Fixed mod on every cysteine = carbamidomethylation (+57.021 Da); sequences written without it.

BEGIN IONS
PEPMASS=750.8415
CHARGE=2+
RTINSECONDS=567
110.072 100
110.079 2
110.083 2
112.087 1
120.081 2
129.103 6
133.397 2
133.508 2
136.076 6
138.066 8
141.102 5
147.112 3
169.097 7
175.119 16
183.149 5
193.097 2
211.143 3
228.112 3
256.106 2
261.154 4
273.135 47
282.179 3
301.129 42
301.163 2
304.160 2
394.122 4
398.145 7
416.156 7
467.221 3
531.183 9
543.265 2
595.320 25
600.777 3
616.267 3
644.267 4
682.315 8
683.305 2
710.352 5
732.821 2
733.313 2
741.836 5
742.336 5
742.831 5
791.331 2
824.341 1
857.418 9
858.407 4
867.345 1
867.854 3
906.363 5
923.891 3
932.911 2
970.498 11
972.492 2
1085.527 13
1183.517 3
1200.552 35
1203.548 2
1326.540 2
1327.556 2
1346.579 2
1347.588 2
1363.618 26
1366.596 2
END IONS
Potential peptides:
1. HYDDLFDKYER (0.99)
PTMs: none
Elemental formula: C68H93N17O22
Monoisotopic mass: 1499.6681 Da
Explained intensity: 82%
Backbone bonds with an ion: 10 of 10
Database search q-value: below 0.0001
Protein match: Vitellogenin B (A0A4Y5R7W2)
Location: 644-654
Neutral mass: 1499.668 Da
Ions assigned: 175.119 = y1, 304.160 = y2, 467.221 = y3, 595.320 = y4, 710.352 = y5, 857.418 = y6, 970.498 = y7, 1085.527 = y8, 543.265 = y8^2, 1200.552 = y9, 600.777 = y9^2, 1363.618 = y10, 682.315 = y10^2, 301.129 = b2, 416.156 = b3, 531.183 = b4, 644.267 = b5, 791.331 = b6, 906.363 = b7, 1183.517 = y9-NH3, 1346.579 = y10-NH3, 398.145 = b3-H2O, 273.135 = a2, 741.836 = precursor-H2O^2, 742.336 = precursor-NH3^2, 394.122 = internal-YDD, 110.072 = imm H, 112.087 = imm R-NH3, 120.081 = imm F, 136.076 = imm Y, 742.831 = precursor-NH3^2 isotope, 1347.588 = y10-NH3 isotope

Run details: Sample details: material: dried whole insect powder. Protein digestion was performed with trypsin. Run on Q Exactive HF.